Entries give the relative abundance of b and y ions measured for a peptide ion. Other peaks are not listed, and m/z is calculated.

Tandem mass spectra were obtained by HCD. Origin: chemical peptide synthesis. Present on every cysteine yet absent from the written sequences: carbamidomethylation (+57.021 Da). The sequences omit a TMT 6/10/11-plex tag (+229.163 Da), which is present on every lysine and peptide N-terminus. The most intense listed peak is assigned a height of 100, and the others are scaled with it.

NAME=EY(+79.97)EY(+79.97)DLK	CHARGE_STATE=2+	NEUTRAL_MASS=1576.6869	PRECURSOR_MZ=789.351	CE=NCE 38
m/z	Relative	Annotation
359.2128	54	b_1
376.2757	62	y_1
489.3598	100	y_2
602.2424	17	b_2
604.3867	11	y_3
731.2850	13	b_3
847.4164	7	y_4
974.3147	6	b_4
976.4590	4	y_5
1089.3417	31	b_5
1202.4258	7	b_6
1219.4886	7	y_6
//

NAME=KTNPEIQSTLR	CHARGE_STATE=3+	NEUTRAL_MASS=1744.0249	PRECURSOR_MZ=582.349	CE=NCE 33
m/z	Relative	Annotation
175.1190	59	y_1
288.2030	4	y_2
294.2177	15	b_1^2
344.7415	20	b_2^2
389.2507	4	y_3
401.7630	97	b_3^2
450.2894	2	b_4^2
472.2640	16	y_8^2
476.2827	13	y_4
514.8107	100	b_5^2
571.3527	52	b_6^2
587.4281	4	b_1
604.3413	23	y_5
635.3820	51	b_7^2
678.8980	28	b_8^2
688.4758	1	b_2
717.4254	40	y_6
729.4219	22	b_9^2
802.5187	17	b_3
846.4680	10	y_7
943.5208	54	y_8
1028.6140	2	b_5
1057.5636	9	y_9
1141.6981	2	b_6
1158.6113	12	y_10
//

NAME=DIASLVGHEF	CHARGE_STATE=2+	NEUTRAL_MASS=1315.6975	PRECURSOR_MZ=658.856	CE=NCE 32
m/z	Relative	Annotation
166.0863	2	y_1
345.1971	4	b_1
432.1878	13	y_3
458.2812	4	b_2
489.2092	13	y_4
511.7953	35	b_8^2
529.3184	6	b_3
576.3165	52	b_9^2
588.2776	4	y_5
616.3503	22	b_4
729.4344	41	b_5
788.3937	1	y_7
828.5028	44	b_6
885.5243	100	b_7
972.5149	1	y_9
1022.5832	3	b_8
//

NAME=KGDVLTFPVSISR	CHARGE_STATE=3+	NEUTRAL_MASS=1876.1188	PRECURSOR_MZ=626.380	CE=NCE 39
m/z	Relative	Annotation
175.1190	11	y_1
262.1510	2	y_2
294.2177	2	b_1^2
322.7284	1	b_2^2
329.6978	6	y_6^2
375.2350	2	y_3
380.2419	100	b_3^2
403.2320	1	y_7^2
429.7761	18	b_4^2
462.2671	7	y_4
486.3181	23	b_5^2
536.8420	25	b_6^2
561.3355	5	y_5
610.3762	24	b_7^2
658.3882	26	y_6
658.9026	2	b_8^2
708.4368	3	b_9^2
751.9528	2	b_10^2
759.4765	4	b_3
805.4567	7	y_7
852.0108	2	b_12^2
858.5449	2	b_4
906.5043	9	y_8
971.6290	2	b_5
1019.5884	3	y_9
1072.6766	1	b_6
1118.6569	6	y_10
1219.7451	1	b_7
1290.7052	1	y_12
//

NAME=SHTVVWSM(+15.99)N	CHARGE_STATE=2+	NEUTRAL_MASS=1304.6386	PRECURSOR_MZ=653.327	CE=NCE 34
m/z	Relative	Annotation
133.0608	9	y_1
280.0962	39	y_2
327.6923	30	b_4^2
367.1282	26	y_3
377.2265	28	b_5^2
454.2611	8	b_2
470.2661	13	b_6^2
513.7822	29	b_7^2
553.2075	11	y_4
555.3088	33	b_3
654.3773	78	b_4
753.4457	100	b_5
939.5250	29	b_6
1026.5570	12	b_7
//

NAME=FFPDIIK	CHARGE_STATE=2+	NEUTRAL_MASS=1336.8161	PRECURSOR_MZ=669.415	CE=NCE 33
m/z	Relative	Annotation
376.2757	54	y_1
377.2386	78	b_1
481.2996	4	y_6^2
489.3598	29	y_2
524.3070	90	b_2
602.4438	57	y_3
717.4708	10	y_4
736.3867	71	b_4
814.5236	100	y_5
849.4708	23	b_5
961.5920	38	y_6
962.5549	33	b_6
//

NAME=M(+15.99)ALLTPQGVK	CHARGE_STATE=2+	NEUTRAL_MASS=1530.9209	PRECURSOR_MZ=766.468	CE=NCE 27
m/z	Relative	Annotation
376.2757	78	y_1
377.2056	31	b_1
448.2427	23	b_2
475.3441	6	y_2
532.3656	25	y_3
561.3268	50	b_3
674.4108	63	b_4
775.4586	100	b_5
858.5247	68	y_6
971.6087	41	y_7
1000.5699	8	b_7
1084.6927	18	y_8
1155.7299	27	y_9
1156.6598	22	b_9
//

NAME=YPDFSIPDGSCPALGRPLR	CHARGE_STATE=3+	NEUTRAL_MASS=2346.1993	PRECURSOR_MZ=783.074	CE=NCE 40
m/z	Relative	Annotation
175.1190	58	y_1
271.1821	3	y_4^2
288.2030	3	y_2
299.6928	3	y_5^2
356.2348	4	y_6^2
385.2558	34	y_3
393.2336	98	b_1
440.2798	22	y_8^2
490.2863	3	b_2
520.2951	10	y_9^2
541.3569	2	y_4
563.8111	3	y_10^2
592.3218	100	y_11^2
598.3784	8	y_5
605.3132	98	b_3
649.8353	2	y_12^2
698.3617	31	y_13^2
711.4624	4	y_6
752.3817	41	b_4
754.9037	3	y_14^2
782.4995	3	y_7
839.4137	89	b_5
871.9540	20	y_16^2
879.5523	20	y_8
929.4674	2	y_17^2
952.4977	27	b_6
977.9938	13	y_18^2
1039.5829	5	y_9
1087.0511	3	b_18^2
1126.6150	2	y_10
1164.5775	7	b_8
1183.6365	17	y_11
1221.5989	9	b_9
1298.6633	3	y_12
1395.7162	13	y_13
//

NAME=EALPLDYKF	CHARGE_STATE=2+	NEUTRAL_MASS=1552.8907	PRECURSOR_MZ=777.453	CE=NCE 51
m/z	Relative	Annotation
359.2128	100	b_1
430.2499	70	b_2
523.3442	7	y_2
543.3340	17	b_3
640.3867	2	b_4
686.4075	5	y_3
753.4708	1	b_5
801.4344	1	y_4
868.4977	3	b_6
//